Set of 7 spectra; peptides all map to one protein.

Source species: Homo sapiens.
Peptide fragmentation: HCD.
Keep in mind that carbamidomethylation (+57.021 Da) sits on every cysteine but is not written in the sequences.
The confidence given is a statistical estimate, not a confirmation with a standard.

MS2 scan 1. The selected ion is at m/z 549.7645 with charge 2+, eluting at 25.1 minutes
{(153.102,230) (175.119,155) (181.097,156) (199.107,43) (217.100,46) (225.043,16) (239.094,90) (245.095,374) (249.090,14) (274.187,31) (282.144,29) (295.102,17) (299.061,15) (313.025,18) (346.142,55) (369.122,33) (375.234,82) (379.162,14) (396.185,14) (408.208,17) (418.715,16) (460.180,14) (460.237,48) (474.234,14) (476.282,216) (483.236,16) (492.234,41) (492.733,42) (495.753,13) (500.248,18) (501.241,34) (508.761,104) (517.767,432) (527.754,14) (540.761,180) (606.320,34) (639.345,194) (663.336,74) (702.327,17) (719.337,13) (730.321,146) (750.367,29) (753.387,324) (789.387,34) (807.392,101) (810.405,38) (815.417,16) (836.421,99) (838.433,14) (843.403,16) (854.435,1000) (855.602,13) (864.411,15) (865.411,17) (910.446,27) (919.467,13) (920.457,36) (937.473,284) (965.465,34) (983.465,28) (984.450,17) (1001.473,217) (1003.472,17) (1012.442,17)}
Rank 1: PM[Oxidation]TNYTTVR (99%)
Fragment matches:
- y1, 175.119
- b2-CH4SO, 181.097
- a2, 217.100
- b2, 245.095
- internal M[Oxidation]T, 249.090
- y2, 274.187
- b3-CH4SO, 282.144
- b3, 346.142
- y3, 375.234
- internal TNY, 379.162
- b4-CH4SO, 396.185
- y7-H2O++, 418.715
- y4, 476.282
- y8-H2O++, 492.234
- y8-H2O++ 13C, 492.733
- y8++, 501.241
- precursor-CH4SO++, 517.767
- precursor-H2O++, 540.761
- y5, 639.345
- y6, 753.387
- y7-H2O, 836.421
- y7, 854.435
- y8-CH4SO, 937.473
- y8-H2O, 983.465
- y8-NH3, 984.450
- y8, 1001.473

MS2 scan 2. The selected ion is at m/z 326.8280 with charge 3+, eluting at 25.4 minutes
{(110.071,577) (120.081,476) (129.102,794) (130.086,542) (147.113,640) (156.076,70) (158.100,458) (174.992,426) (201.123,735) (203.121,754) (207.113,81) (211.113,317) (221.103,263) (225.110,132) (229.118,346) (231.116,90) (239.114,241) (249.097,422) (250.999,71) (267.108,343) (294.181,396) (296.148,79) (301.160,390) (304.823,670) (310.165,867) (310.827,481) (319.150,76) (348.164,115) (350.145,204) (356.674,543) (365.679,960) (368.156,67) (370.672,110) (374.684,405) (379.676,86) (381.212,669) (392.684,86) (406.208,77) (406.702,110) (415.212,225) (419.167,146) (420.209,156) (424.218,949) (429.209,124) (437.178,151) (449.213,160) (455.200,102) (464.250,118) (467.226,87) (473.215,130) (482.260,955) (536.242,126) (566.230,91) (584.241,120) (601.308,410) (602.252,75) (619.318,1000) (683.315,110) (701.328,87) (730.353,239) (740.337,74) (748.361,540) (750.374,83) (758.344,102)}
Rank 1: MVEHTSFK (99%)
Fragment matches:
- imm(H), 110.071
- imm(F), 120.081
- y1-H2O, 129.102
- y1-NH3, 130.086
- y1, 147.113
- internal VE-CO, 201.123
- a2, 203.121
- y5+++, 207.113
- internal HT-H2O, 221.103
- internal VE, 229.118
- b2, 231.116
- internal HT, 239.114
- internal EH-H2O, 249.097
- internal EH, 267.108
- y2, 294.181
- y5-H2O++, 301.160
- y5++, 310.165
- internal EHT-H2O, 350.145
- y6-H2O++, 365.679
- internal EHT, 368.156
- y6++, 374.684
- y3, 381.212
- y7-H2O++, 415.212
- y7++, 424.218
- y4-H2O, 464.250
- internal VEHT, 467.226
- internal HTSF, 473.215
- y4, 482.260
- y5-H2O, 601.308
- y5, 619.318
- y6-H2O, 730.353
- y6, 748.361

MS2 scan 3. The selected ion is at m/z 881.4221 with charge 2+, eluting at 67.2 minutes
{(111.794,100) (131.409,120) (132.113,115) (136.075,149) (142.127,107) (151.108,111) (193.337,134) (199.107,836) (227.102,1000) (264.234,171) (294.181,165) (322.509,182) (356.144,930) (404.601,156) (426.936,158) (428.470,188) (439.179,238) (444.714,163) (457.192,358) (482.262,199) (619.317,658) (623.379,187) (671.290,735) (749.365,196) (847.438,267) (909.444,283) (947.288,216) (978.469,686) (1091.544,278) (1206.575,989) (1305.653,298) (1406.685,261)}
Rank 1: PEETVDLMVEHTSFK (99%)
Fragment matches:
- a2, 199.107
- b2, 227.102
- y2, 294.181
- b3, 356.144
- b4-H2O, 439.179
- b4, 457.192
- y4, 482.262
- y5, 619.317
- b6, 671.290
- y7, 847.438
- y8, 978.469
- y9, 1091.544
- y10, 1206.575
- y11, 1305.653
- y12, 1406.685

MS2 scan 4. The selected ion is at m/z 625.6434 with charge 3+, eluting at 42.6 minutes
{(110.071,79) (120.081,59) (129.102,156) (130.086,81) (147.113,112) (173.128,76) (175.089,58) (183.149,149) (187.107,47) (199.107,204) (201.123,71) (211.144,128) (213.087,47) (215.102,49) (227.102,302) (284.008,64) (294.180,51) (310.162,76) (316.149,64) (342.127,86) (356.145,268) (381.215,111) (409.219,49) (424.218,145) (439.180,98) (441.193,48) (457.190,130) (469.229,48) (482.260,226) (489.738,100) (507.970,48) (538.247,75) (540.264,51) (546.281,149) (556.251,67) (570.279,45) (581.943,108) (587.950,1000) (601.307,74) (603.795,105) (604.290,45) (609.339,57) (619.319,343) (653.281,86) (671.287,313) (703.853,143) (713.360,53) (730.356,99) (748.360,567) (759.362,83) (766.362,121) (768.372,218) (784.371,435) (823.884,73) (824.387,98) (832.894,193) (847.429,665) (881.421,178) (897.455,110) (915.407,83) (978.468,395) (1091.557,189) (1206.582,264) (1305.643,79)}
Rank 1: LPEETVDLMVEHTSFK (99%)
Fragment matches:
- imm(H), 110.071
- imm(F), 120.081
- y1-H2O, 129.102
- y1-NH3, 130.086
- y1, 147.113
- internal TV-CO, 173.128
- a2, 183.149
- internal VD-CO, 187.107
- internal PE-CO, 199.107
- internal TV, 201.123
- b2, 211.144
- internal VD, 215.102
- internal PE, 227.102
- y2, 294.180
- y5++, 310.162
- internal TVD, 316.149
- internal PEE, 356.145
- y3, 381.215
- y7++, 424.218
- internal PEET, 457.190
- b4, 469.229
- y4, 482.260
- y8++, 489.738
- y9++, 546.281
- b5, 570.279
- y15+++, 587.950
- y5-H2O, 601.307
- y10++, 603.795
- y5, 619.319
- internal PEETVD, 671.287
- y12++, 703.853
- y6-H2O, 730.356
- y6, 748.360
- y13-H2O++, 759.362
- b7-H2O, 766.362
- y13++, 768.372
- b7, 784.371
- y14-H2O++, 823.884
- y14-NH3++, 824.387
- y14++, 832.894
- y7, 847.429
- y15++, 881.421
- b8, 897.455
- y8, 978.468
- y9, 1091.557
- y10, 1206.582
- y11, 1305.643

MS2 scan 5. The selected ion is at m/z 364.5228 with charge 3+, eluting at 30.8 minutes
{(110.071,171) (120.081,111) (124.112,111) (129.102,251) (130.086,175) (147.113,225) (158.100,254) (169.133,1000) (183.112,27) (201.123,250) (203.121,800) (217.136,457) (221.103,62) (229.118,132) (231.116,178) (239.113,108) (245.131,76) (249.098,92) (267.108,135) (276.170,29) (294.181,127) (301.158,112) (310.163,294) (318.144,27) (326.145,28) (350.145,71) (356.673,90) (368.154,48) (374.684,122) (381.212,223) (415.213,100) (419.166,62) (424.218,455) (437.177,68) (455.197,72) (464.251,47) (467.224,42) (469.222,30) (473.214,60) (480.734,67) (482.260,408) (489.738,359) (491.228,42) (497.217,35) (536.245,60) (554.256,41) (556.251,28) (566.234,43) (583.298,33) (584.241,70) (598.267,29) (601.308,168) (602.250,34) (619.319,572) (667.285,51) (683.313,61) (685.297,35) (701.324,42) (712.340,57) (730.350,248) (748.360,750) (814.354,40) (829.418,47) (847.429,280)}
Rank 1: LMVEHTSFK (99%)
Fragment matches:
- imm(H), 110.071
- imm(F), 120.081
- y1-H2O, 129.102
- y1-NH3, 130.086
- y1, 147.113
- internal VE-CO, 201.123
- internal MV-CO, 203.121
- a2, 217.136
- internal HT-H2O, 221.103
- internal VE, 229.118
- internal MV, 231.116
- internal HT, 239.113
- b2, 245.131
- internal EH-H2O, 249.098
- internal EH, 267.108
- y2-H2O, 276.170
- y2, 294.181
- y5-H2O++, 301.158
- y5++, 310.163
- internal HTS, 326.145
- internal EHT-H2O, 350.145
- internal EHT, 368.154
- y6++, 374.684
- y3, 381.212
- y7-H2O++, 415.213
- y7++, 424.218
- y4-H2O, 464.251
- internal VEHT, 467.224
- internal HTSF, 473.214
- y8-H2O++, 480.734
- y4, 482.260
- y8++, 489.738
- internal MVEH, 497.217
- y5-H2O, 601.308
- y5, 619.319
- y6-H2O, 730.350
- y6, 748.360
- y7-H2O, 829.418
- y7, 847.429

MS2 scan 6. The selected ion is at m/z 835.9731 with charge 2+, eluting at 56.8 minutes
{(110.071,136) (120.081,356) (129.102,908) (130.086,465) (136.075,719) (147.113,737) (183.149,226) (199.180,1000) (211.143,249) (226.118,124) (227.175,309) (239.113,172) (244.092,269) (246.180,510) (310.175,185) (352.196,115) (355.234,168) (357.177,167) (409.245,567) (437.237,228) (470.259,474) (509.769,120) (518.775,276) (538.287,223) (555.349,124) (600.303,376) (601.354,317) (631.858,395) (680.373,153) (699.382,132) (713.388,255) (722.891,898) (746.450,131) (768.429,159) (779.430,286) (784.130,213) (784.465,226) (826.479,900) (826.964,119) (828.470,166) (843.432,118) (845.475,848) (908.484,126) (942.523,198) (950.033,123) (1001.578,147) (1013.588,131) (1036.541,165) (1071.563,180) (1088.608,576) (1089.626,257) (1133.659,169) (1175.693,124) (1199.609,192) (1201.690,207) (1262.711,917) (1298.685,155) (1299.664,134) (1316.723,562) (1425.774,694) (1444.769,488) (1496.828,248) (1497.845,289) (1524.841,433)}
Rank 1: LIQDISRPPLEYVK (99%)
Fragment matches:
- y1-H2O, 129.102
- y1-NH3, 130.086
- imm(Y), 136.075
- y1, 147.113
- internal PL-CO, 183.149
- a2, 199.180
- internal PL, 211.143
- b2, 227.175
- internal QD, 244.092
- y2, 246.180
- b3, 355.234
- internal IQD, 357.177
- y3, 409.245
- internal PPLE, 437.237
- b4, 470.259
- y4, 538.287
- internal PPLEY, 600.303
- y10++, 601.354
- b11++, 631.858
- b12++, 713.388
- y12++, 722.891
- y13++, 779.430
- b7, 826.479
- precursor-H2O++, 826.964
- y7, 845.475
- y8, 1001.578
- y9, 1088.608
- b10, 1133.659
- y10, 1201.690
- b11, 1262.711
- y11, 1316.723
- b12, 1425.774
- y12, 1444.769
- b13, 1524.841

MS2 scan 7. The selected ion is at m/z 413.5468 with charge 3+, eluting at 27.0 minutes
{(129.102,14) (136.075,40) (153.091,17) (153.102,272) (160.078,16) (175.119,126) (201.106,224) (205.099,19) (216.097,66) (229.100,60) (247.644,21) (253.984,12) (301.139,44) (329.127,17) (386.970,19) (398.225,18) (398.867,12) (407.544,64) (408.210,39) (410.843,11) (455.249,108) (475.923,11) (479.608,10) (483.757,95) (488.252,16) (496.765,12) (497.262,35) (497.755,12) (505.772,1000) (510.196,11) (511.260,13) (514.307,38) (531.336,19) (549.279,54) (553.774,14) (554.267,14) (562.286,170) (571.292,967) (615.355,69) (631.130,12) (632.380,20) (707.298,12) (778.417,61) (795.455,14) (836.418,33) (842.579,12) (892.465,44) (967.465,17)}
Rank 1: PMTNYTTVRR (99%)
Fragment matches:
- imm(Y), 136.075
- y1, 175.119
- a2, 201.106
- internal TN, 216.097
- b2, 229.100
- y6++, 398.225
- precursor-H2O+++, 407.544
- y7++, 455.249
- y8-H2O++, 496.765
- y8-NH3++, 497.262
- y8++, 505.772
- y4-NH3, 514.307
- y4, 531.336
- y9-H2O++, 562.286
- y9++, 571.292
- y5-NH3, 615.355
- y5, 632.380
- y6-NH3, 778.417
- y7-NH3, 892.465

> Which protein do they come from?
Sulfotransferase 1A2 (SULT1A2, P50226).

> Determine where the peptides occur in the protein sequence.
LIQDISRPPLEYVK (3-16), LPEETVDLMVEHTSFK (215-230), PEETVDLMVEHTSFK (216-230), LMVEHTSFK (222-230), MVEHTSFK (223-230), PMTNYTTVR (236-244), PMTNYTTVRR (236-245).

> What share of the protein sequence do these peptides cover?
40 of 295 residues, which is 14%.